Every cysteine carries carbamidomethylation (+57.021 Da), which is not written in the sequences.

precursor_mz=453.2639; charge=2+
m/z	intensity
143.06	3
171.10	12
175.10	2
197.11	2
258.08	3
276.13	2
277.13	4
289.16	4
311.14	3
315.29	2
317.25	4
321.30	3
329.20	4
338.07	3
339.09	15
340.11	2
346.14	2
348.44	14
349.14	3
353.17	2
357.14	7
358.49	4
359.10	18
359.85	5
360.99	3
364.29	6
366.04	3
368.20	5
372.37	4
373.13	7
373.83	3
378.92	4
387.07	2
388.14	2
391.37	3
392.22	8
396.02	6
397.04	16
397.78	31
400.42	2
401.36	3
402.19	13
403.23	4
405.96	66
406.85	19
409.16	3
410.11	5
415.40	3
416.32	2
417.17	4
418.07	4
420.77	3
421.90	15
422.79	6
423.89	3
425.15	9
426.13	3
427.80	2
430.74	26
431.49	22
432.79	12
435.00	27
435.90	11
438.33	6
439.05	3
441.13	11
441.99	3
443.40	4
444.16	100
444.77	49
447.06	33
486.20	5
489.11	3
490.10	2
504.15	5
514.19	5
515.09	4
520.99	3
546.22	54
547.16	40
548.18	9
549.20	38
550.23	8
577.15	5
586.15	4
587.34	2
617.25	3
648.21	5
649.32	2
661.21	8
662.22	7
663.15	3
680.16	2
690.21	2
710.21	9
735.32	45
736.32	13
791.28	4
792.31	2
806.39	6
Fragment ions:
| m/z | ion |
|---|---|
| 143.06 | a2 |
| 171.10 | b2 |
| 175.10 | y1 |
| 258.08 | b3 |
| 289.16 | y2 |
| 339.09 | b4-18 |
| 357.14 | b4 |
| 402.19 | y3 |
| 403.23 | y3 isotope |
| 444.16 | precursor-18(2+) |
| 486.20 | b5-18 |
| 504.15 | b5 |
| 549.20 | y4 |
| 550.23 | y4 isotope |
| 617.25 | b6 |
| 735.32 | y6 |
| 736.32 | y6 isotope |
| 806.39 | y7 |
Possible peptides:
1) VASVFINR	very high
Modified residues: none
Molecular formula: C41H68N12O11
Theoretical neutral mass: 904.5131 Da
Mass error: +0.2 ppm
Explained intensity: 28%
Cleavages seen: 7 of 7
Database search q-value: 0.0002
From protein: Endolytic murein transglycosylase (mltG, P28306)
Residues: 228-235
Species: Escherichia coli
Neutral mass: 904.513 Da
Order not shown by the fragments: none

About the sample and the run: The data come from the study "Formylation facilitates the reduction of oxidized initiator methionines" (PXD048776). Organism of origin: Escherichia coli. Sample conditions: method: C18 nanoLC, Orbitrap Fusion Lumos, positive mode, DDA CID. The protease used was trypsin. These are CID spectra. Fragments were measured at unit resolution, so match them within 0.5 m/z.